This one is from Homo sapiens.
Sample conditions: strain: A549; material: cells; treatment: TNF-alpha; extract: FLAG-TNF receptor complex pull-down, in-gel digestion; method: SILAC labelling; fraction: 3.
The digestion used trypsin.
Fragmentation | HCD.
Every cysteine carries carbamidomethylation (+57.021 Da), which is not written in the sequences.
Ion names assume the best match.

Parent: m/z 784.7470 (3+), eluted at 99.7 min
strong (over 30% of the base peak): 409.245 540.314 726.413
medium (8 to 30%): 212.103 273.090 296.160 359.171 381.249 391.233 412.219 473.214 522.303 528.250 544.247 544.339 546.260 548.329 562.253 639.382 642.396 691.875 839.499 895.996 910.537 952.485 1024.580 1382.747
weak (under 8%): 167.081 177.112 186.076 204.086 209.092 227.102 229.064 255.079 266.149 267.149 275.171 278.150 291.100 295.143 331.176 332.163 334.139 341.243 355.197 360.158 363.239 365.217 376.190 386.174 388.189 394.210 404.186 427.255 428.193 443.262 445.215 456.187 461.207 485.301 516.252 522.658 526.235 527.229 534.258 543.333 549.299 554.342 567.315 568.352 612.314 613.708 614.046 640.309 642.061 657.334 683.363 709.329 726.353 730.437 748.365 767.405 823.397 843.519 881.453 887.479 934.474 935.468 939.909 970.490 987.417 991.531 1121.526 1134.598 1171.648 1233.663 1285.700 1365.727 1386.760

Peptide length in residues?
Its length is 23 residues.

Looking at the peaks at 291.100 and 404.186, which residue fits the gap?
The peaks are 113.086 apart, matching leucine or isoleucine (L/I) with residue mass 113.084.

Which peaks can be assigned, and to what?
- 275.17: y3+
- 443.26: y5+
- 540.31: y6+
- 639.38: y7+
- 726.41: y8+
- 839.50: y9+
- 910.54: y10+
- 1024.58: y11+
- 1171.65: y12+
- 1285.70: y13+
- 1382.75: y14+
- 691.88: y14++
- 896.00: y18++
- 291.10: b2+
- 404.19: b3+
- 461.21: b4+
- 562.25: b5+
- 970.49: b9+
- 355.20: y8-NH3++
- 1365.73: y14-NH3+
- 683.36: y14-NH3++
- 887.48: y18-NH3++
- 227.10: b2-CH4SO+
- 273.09: b2-H2O+
- 386.17: b3-H2O+
- 544.25: b5-H2O+
- 952.49: b9-H2O+
- 376.19: a3+
- 534.26: a5+
- 212.10: PN internal
- 266.15: PPA internal
- 278.15: TPP-H2O internal
- 296.16: TPP internal
- 359.17: PNF internal
- 365.22: VPPA internal
- 394.21: PPAGA internal
- 409.25: PPTL internal
- 473.21: PNFN internal
- 657.33: PNFNAL internal

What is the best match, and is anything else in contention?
{"[+42.0106]-M[+15.9949]TLGTPPTLPNFNALSVPPAGAK": "99%"}

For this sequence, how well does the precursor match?
The error is -0.1 ppm, given a calculated m/z of 784.7471.

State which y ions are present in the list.
y3, y5, y6, y7, y8, y9, y10, y11, y12, y13, y14 and y18.

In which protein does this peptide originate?
SCY1-like protein 2 (SCYL2, Q6P3W7), residues 806 to 828.

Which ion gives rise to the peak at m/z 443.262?
The identity of the m/z 443.262 peak is y5+: the last 5 residues (PAGAK), charge 1+.